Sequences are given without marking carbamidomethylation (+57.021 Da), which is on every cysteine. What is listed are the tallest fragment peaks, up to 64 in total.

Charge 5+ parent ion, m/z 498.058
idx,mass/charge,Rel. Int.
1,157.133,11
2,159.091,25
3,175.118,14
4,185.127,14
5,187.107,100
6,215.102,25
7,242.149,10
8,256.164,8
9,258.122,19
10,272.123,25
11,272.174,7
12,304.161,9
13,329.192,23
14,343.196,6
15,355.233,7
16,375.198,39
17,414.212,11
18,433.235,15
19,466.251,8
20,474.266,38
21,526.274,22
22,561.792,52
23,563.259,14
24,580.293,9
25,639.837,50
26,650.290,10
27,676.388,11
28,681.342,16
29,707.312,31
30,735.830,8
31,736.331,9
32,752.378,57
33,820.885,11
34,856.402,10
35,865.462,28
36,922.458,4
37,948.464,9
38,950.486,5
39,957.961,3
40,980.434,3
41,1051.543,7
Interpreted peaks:
175.12	y1 +R
304.16	y2 +E
375.20	y3 +A
474.27	y4 +V
185.13	b2 +LA
256.16	b3 +A
355.23	b4 +V
948.46	b18-H2O(2+)
157.13	a2
Putative IDs:
1. LAAVLPVHTHFDHAMDSAVVAER: fairly confident, 90%
Molecular formula: C110H172N32O32S
Bond coverage: 7 of 22
Organism: Mycolicibacterium smegmatis
Stretches of unproven order: L1-A2, L5-V19

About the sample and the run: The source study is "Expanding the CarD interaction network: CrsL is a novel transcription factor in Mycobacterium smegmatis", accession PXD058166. Sample source (organism): Mycolicibacterium smegmatis. Experimental condition: material: cells; genotype: ApeB-FLAG; treatment: anhydrotetracycline induction; dose: 10 ng/mL anhydrotetracycline; time: stationary phase (24 h); medium: Middlebrook 7H9 with 0.2% glycerol and 0.05% Tween 80; extract: anti-FLAG immunoprecipitation eluate. The peptides result from digestion with trypsin. Instrument: Orbitrap Fusion Lumos; fragmentation: HCD.